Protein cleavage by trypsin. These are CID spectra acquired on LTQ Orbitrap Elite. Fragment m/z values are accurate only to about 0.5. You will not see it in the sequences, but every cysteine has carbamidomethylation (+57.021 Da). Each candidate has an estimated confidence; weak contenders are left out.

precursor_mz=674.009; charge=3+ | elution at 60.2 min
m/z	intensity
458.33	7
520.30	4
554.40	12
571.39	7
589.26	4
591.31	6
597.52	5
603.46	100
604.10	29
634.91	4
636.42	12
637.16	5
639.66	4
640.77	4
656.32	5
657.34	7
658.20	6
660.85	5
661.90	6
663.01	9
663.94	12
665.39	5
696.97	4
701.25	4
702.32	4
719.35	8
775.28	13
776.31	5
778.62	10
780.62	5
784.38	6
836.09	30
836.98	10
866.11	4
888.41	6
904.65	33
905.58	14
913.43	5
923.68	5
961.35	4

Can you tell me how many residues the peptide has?
16 residues.

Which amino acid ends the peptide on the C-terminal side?
Residue: arginine (R).

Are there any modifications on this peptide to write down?
Yes. Reportable: acetylation on K6.

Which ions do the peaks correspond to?
520.30	y4
554.40	y9++
591.31	y5
603.46	y14+++
636.42	y15+++
696.97	y11++
719.35	y6
778.62	y12++
836.09	y13++
866.11	b14++
904.65	y14++
913.43	b7
923.68	b15++

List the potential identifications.
IVHDYK(+42.01)DIFKQATEDR, fairly confident, 85%; IVHDYKDIFK(+42.01)QATEDR, doubtful, 15%
These differ only in where the modification sits.

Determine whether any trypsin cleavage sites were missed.
The sequence shows 1: after K10.

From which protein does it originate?
Histone acetyltransferase p300 (EP300, Q09472), residues 1479 to 1494.

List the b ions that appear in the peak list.
b7, b14 and b15.